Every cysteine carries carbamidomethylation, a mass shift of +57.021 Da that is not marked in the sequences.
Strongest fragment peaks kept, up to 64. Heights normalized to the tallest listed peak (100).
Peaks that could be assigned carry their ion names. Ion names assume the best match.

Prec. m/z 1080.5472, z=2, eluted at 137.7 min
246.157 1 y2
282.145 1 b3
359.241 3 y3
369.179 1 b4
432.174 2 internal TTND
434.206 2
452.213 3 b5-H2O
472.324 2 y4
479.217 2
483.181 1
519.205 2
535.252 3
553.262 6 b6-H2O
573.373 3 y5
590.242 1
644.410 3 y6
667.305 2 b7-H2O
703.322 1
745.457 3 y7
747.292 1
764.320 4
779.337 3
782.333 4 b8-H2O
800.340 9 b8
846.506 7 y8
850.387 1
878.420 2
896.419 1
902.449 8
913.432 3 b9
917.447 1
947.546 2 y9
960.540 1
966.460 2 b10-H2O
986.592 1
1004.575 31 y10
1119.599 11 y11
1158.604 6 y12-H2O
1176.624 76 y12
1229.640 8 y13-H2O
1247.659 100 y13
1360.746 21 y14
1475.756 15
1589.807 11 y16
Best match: (-17.03)-QVASTTNDIAGDGTTTATLLAR
Certainty: 99%
Mods: cyclisation to pyroglutamate on the N-terminus; Calculated monoisotopic mass: 2159.0706 Da; Matched intensity: 86%; Cleavages seen: 16 of 21; Protein match: Heat shock protein 60 (BN1205_004250, B9PPQ1); Species: Toxoplasma gondii; Observed mass: 2159.080 Da; Residues the ladder does not order: Q1-A3, N7-D8, A21-R22

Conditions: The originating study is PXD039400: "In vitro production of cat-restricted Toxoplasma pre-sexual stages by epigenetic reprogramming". The study's record names Homo sapiens and Toxoplasma gondii RH. Conditions of this sample: strain: RH AP2XII-1 mAID / AP2XI-2 mAID; material: infected human foreskin fibroblast cells; genotype: AP2XII-1 and AP2XI-2 conditional double knockdown (auxin-inducible degron); treatment: indole-3-acetic acid (AP2 depletion); time: 48 h; medium: DMEM with 10% fetal bovine serum. Protease: trypsin. The instrument used was Q Exactive HF.